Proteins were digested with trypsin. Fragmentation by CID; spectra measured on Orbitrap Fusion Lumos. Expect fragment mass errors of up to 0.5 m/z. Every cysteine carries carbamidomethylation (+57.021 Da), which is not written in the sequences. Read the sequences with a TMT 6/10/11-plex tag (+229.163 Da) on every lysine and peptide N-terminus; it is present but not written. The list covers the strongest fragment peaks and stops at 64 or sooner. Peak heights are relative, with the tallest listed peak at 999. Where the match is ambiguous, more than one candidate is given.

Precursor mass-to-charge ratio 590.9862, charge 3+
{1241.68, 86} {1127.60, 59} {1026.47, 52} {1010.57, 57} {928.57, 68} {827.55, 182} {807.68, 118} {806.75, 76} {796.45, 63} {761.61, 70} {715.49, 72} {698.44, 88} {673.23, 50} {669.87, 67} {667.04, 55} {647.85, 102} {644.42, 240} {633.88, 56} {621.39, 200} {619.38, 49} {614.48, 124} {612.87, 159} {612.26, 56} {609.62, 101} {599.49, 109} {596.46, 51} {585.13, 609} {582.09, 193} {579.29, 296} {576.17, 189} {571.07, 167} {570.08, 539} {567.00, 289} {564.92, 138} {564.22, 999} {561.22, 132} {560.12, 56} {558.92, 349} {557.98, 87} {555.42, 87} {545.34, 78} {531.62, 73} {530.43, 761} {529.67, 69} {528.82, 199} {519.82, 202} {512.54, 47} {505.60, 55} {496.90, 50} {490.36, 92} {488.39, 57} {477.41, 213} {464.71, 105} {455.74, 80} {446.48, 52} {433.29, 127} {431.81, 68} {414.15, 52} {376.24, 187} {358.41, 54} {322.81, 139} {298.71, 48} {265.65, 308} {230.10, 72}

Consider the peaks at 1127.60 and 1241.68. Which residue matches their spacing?
Spacing 114.08 -> asparagine (N), residue mass 114.04.

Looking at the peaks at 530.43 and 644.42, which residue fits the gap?
Measured gap 113.99 versus residue mass 114.04: a match to asparagine (N).

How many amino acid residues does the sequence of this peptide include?
The peptide is 12 residues long.

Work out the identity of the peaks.
376.24 y1; 433.29 y2; 530.43 y3; 265.65 y3++; 644.42 y4; 322.81 y4++; 715.49 y5; 827.55 b5; 928.57 b6; 464.71 b6++; 1127.60 b8; 564.22 b8++; 1241.68 b9; 621.39 b9++; 669.87 b10++; 455.74 b6-H2O++; 519.82 b7-H2O++; 555.42 b8-H2O++; 585.13 precursor-H2O+++; 531.62 y3 isotope

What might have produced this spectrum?
SYAFETQANPGK - 99%